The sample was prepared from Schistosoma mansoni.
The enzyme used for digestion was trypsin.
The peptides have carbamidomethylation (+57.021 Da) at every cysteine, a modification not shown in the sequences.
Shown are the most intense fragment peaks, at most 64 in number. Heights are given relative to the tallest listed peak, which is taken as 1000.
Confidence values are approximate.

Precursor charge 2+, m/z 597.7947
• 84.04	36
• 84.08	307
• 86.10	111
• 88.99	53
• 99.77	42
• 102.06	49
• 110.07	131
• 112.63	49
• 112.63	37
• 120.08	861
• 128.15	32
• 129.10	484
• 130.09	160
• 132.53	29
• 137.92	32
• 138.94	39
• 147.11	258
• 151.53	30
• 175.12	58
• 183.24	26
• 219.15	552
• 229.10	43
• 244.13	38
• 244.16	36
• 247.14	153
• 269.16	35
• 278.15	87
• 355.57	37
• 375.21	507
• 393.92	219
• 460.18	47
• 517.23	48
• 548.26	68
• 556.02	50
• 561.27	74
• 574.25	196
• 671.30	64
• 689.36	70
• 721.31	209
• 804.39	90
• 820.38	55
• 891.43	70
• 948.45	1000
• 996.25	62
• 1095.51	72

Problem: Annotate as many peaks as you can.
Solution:
84.04: Imm-E-H2O
84.08: Imm-K-NH3
102.06: Imm-E
120.08: Imm-F
129.10: y1-H2O+
130.09: y1-NH3+
147.11: y1+
219.15: a2+
229.10: PM internal
244.13: DK internal
247.14: b2+
278.15: y2+
375.21: y3+
548.26: y10++
561.27: y5+
689.36: y6+
804.39: y7+
820.38: b8+
891.43: y8+
948.45: y9+
1095.51: y10+

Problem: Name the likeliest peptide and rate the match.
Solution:
1. VFGSDKGEPMK: 99%

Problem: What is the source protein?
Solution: Basement membrane-specific heparan sulfate proteoglycan core protein (A0A5K4F322), residues 2912 to 2922 (other genes whose proteins hold it: 1).

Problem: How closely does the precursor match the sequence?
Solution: Referenced to the computed m/z of 597.7948, the error is -0.2 ppm.

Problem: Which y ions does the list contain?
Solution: y1, y2, y3, y5, y6, y7, y8, y9 and y10.